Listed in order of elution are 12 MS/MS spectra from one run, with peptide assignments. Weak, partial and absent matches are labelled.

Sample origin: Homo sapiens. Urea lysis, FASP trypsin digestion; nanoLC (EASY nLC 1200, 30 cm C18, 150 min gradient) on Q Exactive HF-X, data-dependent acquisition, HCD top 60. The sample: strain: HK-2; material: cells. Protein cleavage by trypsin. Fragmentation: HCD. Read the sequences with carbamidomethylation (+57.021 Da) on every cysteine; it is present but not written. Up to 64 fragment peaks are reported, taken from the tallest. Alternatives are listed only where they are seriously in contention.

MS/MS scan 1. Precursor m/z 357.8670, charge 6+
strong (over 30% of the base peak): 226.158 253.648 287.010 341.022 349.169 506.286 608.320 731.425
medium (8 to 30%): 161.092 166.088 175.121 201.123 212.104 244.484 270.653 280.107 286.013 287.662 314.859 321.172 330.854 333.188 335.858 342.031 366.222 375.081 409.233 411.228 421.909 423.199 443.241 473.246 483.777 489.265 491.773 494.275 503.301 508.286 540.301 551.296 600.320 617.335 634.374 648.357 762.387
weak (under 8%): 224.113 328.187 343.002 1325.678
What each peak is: 175.121 = y1; 201.123 = int LS; 212.104 = b3; 226.158 = int PK; 244.484 = y6^3; 253.648 = y4^2; 328.187 = y9^3; 366.222 = y6^2; 409.233 = y3; 423.199 = int PGGGPG; 473.246 = b12-NH3^2; 489.265 = y4-NH3; 491.773 = y9^2; 494.275 = b6; 506.286 = y4; 540.301 = y10^2; 551.296 = b7; 600.320 = b15-H2O^2; 608.320 = b8; 634.374 = y5; 731.425 = y6; 762.387 = b10
Proposed peptide: GGPKPGGGPGLSTPGGHPKPPHR
Assignment confidence: 99%
Alternatives: nothing close
Mods: none | Formula: C94H148N32O26 | Share of listed intensity explained: 55% | Cleavages seen: 12 of 22 | From protein: Splicing factor, proline- and glutamine-rich (SFPQ, P23246) | Residues: 214-236 | Residues the ladder does not order: G1-P3, K4-G6, P9-G10, L11-T13, G15-H17, P21-H22

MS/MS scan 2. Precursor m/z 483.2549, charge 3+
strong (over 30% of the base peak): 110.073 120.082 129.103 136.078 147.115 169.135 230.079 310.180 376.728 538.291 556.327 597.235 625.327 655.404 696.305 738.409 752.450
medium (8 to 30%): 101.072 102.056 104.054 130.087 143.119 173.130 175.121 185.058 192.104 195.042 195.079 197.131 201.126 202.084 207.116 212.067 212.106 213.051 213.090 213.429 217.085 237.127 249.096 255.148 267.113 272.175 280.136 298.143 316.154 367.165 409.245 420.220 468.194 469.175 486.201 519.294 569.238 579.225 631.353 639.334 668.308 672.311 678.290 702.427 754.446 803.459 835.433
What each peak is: 101.072 = Imm-Q; 102.056 = a1; 110.073 = Imm-H; 175.121 = y1; 255.148 = y2-NH3; 267.113 = b2; 272.175 = y2; 376.728 = y7^2; 469.175 = b4; 556.327 = y5; 569.238 = a5; 579.225 = b5-H2O; 597.235 = b5; 668.308 = a6; 678.290 = b6-H2O; 696.305 = b6; 752.450 = y7
Proposed peptide: EHSDQVPVGNIPR
Assignment confidence: 99%
Alternatives: nothing close
Mods: none | Formula: C61H98N20O21 | Share of listed intensity explained: 35% | Cleavages seen: 7 of 12 | From protein: DNA replication licensing factor MCM7 (MCM7, P33993) | Residues: 239-251 | Residues the ladder does not order: E1-H2, S3-D4, P7-V8, G9-I11

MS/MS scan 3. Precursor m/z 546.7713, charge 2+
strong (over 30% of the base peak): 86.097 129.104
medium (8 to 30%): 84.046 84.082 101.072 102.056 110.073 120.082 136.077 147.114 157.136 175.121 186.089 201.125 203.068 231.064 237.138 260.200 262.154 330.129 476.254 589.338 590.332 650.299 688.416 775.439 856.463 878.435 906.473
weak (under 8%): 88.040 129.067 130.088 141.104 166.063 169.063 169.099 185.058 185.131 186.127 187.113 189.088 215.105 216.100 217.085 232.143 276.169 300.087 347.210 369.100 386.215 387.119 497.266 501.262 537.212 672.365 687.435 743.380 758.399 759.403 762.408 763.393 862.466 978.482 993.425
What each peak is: 84.046 = Imm-E-H2O; 86.097 = Imm-L/I; 88.040 = a1; 102.056 = Imm-E; 175.121 = y1; 203.068 = a2; 231.064 = b2; 276.169 = y2; 300.087 = b3-H2O; 347.210 = y3; 387.119 = b4-H2O; 476.254 = y4; 589.338 = y5; 688.416 = y6; 775.439 = y7; 862.466 = y8
Proposed peptide: DDSSVLEATR
Assignment confidence: 99%
Alternatives: nothing close
Mods: none | Formula: C43H73N13O20 | Share of listed intensity explained: 37% | Cleavages seen: 8 of 9 | Residues the ladder does not order: none

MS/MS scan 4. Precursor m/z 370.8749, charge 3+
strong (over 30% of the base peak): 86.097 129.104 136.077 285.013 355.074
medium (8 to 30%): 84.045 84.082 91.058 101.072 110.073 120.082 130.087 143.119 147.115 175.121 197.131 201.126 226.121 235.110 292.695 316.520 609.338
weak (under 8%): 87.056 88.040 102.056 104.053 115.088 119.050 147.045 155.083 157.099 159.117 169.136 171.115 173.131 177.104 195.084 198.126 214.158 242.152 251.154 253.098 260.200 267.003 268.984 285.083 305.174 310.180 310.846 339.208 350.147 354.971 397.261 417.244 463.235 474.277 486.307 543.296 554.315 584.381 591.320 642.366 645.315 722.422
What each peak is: 84.045 = Imm-Q-NH3; 84.082 = Imm-K-NH3; 86.097 = Imm-L/I; 88.040 = Imm-D; 101.072 = Imm-Q; 110.073 = Imm-H; 129.104 = y1-H2O; 130.087 = y1-NH3; 136.077 = Imm-Y; 147.115 = y1; 260.200 = y2; 305.174 = y5^2; 316.520 = y8^3; 339.208 = int PQI; 350.147 = int PDH; 397.261 = y3; 463.235 = int IPDH; 474.277 = y8^2; 609.338 = y5; 722.422 = y6
Proposed peptide: YPQIPDHLK
Assignment confidence: 90%
Alternatives: nothing close
Mods: none | Formula: C52H79N13O14 | Share of listed intensity explained: 48% | Cleavages seen: 6 of 8 | From protein: Squalene monooxygenase (SQLE, Q14534) | Residues: 365-373 | Residues the ladder does not order: P2-Q3, P5-D6

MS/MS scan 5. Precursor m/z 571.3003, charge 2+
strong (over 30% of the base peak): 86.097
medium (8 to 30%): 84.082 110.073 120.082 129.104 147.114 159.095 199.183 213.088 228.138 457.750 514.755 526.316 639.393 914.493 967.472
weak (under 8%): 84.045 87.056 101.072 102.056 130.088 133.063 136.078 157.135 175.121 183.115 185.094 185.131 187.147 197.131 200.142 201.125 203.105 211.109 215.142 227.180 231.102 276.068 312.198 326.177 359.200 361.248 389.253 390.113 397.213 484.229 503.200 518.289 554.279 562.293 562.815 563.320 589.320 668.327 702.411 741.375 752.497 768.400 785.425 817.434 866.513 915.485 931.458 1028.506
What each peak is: 86.097 = Imm-L/I; 87.056 = Imm-N; 110.073 = Imm-H; 175.121 = y1; 276.068 = b2; 389.253 = y3; 390.113 = b3; 484.229 = b8^2; 503.200 = b4; 526.316 = y4; 562.293 = precursor-H2O^2; 639.393 = y5; 752.497 = y6; 866.513 = y7; 967.472 = b8
Proposed peptide: DCNLLHTLR
Assignment confidence: 98%
Alternatives: nothing close
Mods: only the fixed ones | Formula: C47H80N16O15S | Share of listed intensity explained: 36% | Cleavages seen: 6 of 8 | From protein: U4/U6 small nuclear ribonucleoprotein Prp4 (PRPF4, O43172) | Residues: 262-270 | Residues the ladder does not order: D1-C2, T7-L8

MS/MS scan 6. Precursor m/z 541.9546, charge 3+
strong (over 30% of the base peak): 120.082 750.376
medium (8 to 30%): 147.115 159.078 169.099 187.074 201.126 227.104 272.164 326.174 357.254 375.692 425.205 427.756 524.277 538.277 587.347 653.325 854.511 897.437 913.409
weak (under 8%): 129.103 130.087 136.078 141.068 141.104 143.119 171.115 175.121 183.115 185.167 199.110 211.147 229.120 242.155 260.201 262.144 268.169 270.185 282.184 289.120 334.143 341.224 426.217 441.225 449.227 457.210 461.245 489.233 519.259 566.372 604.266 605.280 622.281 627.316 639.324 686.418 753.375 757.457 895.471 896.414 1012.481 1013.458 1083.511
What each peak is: 141.068 = b2-H2O; 159.078 = b2; 175.121 = y1; 272.164 = b3; 441.225 = y3; 457.210 = y7^2; 538.277 = y4; 627.316 = y11^2; 639.324 = y5; 753.375 = y6; 913.409 = y7; 1012.481 = y8; 1083.511 = y9
Proposed peptide: TGLVGLAVCNTPHER
Assignment confidence: 90%
Alternatives: nothing close
Mods: only the fixed ones | Formula: C68H114N22O22S | Share of listed intensity explained: 13% | Cleavages seen: 11 of 14 | From protein: NADH dehydrogenase [ubiquinone] 1 alpha subcomplex subunit 5 (NDUFA5, Q16718) | Residues: 9-23 | Residues the ladder does not order: T1-G2, G5-L6, H13-E14

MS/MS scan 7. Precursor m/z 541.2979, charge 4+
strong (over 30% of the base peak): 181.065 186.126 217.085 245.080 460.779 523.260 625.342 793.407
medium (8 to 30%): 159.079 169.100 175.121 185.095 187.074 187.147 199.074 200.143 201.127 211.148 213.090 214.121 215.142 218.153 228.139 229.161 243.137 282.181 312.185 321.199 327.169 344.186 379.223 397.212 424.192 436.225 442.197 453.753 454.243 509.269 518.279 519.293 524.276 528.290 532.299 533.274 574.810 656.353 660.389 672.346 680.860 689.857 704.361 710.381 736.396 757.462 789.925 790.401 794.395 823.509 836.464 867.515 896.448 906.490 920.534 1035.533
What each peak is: 175.121 = y1; 186.126 = y3-H2O^2; 187.147 = a2; 215.142 = b2; 397.212 = y6^2; 453.753 = y7^2; 509.269 = y8-H2O^2; 518.279 = y8^2; 574.810 = y9^2; 710.381 = y12^2; 793.407 = y6; 906.490 = y7; 1035.533 = y8
Proposed peptide: LTDRQESALIEIMLCTIR
Assignment confidence: 45%
Alternatives: nothing close

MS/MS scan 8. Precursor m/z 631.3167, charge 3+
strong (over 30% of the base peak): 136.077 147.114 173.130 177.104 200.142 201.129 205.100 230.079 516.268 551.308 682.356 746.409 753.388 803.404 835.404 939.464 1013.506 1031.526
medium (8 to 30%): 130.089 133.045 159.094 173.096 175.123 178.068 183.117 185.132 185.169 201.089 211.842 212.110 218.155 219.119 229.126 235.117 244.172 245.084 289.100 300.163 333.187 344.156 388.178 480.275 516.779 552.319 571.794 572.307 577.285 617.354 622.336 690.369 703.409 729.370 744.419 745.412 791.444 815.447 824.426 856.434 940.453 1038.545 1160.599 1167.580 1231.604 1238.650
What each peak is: 130.089 = y1-NH3; 147.114 = y1; 177.104 = a2; 205.100 = b2; 516.268 = y9^2; 835.404 = y7; 940.453 = b9-H2O; 1031.526 = y9; 1231.604 = y11
Proposed peptide: GFEDVIAEPVTTHSFDK
Assignment confidence: 80%
Alternatives: nothing close

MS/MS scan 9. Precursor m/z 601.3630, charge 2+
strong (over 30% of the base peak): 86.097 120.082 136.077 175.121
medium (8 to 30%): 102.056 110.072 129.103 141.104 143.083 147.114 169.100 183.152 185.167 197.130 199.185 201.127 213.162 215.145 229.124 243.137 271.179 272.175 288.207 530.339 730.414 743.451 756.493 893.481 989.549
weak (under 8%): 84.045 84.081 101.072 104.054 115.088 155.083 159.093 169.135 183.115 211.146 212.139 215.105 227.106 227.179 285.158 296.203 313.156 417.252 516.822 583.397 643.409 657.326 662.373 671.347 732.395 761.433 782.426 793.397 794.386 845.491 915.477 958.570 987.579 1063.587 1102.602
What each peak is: 84.045 = Imm-E-H2O; 86.097 = Imm-L/I; 102.056 = Imm-E; 175.121 = y1; 185.167 = a2; 213.162 = b2; 271.179 = y2-NH3; 288.207 = y2; 662.373 = y5; 761.433 = y6; 989.549 = y8
Proposed peptide: IVEVVTCLLR
Assignment confidence: 80%
Alternatives: SSRKNVLELR - 10%

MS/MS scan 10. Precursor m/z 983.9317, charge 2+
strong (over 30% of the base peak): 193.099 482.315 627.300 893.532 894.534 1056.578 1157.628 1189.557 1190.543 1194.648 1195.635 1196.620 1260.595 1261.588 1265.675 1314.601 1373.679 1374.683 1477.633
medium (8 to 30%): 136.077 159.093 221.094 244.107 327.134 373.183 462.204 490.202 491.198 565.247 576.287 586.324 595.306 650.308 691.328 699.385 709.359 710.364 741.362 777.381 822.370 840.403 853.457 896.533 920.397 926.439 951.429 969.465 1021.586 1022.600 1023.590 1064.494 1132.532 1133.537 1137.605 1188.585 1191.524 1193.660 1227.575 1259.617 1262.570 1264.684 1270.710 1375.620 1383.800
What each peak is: 136.077 = Imm-Y; 327.134 = b3; 462.204 = a4; 490.202 = b4; 576.287 = y4; 691.328 = y5; 822.370 = y6; 951.429 = y7; 1064.494 = y8; 1227.575 = y9; 1314.601 = y10; 1477.633 = y11
Proposed peptide: DPNYYSYLEMDLQCR
Assignment confidence: 85%
Alternatives: nothing close
Mods: only the fixed ones | Formula: C85H123N21O29S2 | Share of listed intensity explained: 14% | Cleavages seen: 9 of 14 | From protein: Plexin-B2 (PLXNB2, O15031) | Residues: 253-267 | Residues the ladder does not order: D1-N3, L12-R15

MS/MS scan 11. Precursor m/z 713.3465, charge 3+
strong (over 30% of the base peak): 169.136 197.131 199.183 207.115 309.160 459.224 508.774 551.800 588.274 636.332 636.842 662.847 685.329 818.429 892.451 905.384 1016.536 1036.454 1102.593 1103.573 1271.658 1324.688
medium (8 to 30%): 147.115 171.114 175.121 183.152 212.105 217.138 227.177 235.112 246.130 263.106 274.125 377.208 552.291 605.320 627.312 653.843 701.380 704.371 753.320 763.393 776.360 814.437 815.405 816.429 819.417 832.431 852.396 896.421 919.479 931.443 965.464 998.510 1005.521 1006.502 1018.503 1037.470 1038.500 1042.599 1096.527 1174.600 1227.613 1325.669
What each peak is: 147.115 = y1; 377.208 = y3; 551.800 = y9^2; 763.393 = y6; 776.360 = b7; 892.451 = y7; 905.384 = b8; 1005.521 = y8; 1102.593 = y9
Proposed peptide: SGLHSYMEMPLECILTEK
Assignment confidence: 90%
Alternatives: nothing close
Mods: only the fixed ones | Formula: C92H148N22O30S3 | Share of listed intensity explained: 14% | Cleavages seen: 8 of 17 | From protein: Hepatocyte growth factor receptor (MET, P08581) | Residues: 286-303 | Residues the ladder does not order: S1-M7, C13-L15, T16-E17

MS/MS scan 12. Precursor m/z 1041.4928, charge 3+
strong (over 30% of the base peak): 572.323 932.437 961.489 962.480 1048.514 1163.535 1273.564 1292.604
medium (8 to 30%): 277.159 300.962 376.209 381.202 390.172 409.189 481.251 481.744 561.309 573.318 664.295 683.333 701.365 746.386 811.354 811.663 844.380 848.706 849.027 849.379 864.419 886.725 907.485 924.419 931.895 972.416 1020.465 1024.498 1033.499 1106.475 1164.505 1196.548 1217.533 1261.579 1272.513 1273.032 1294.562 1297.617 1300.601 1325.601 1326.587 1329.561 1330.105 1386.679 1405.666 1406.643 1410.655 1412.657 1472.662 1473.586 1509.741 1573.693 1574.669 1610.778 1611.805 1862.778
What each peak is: 277.159 = b2; 390.172 = int PYE; 481.251 = y8^2; 572.323 = y5; 701.365 = y6; 864.419 = y7; 961.489 = y8; 1048.514 = y9; 1163.535 = y10; 1292.604 = y11; 1330.105 = y23^2; 1405.666 = y12
Proposed peptide: IYWSM(+15.99)YQSLQGN(+0.98)DLLEDSPYEPVNSR isolated at M+1
Assignment confidence: 55%
Alternatives: IYWSM(+15.99)YQSLQ(+0.98)GNDLLEDSPYEPVNSR isolated at M+1 - 15%; IYWSM(+15.99)YQ(+0.98)SLQGNDLLEDSPYEPVNSR isolated at M+1 - 15%
From protein: GDNF family receptor alpha-1 (GFRA1, P56159) | Residues: 102-127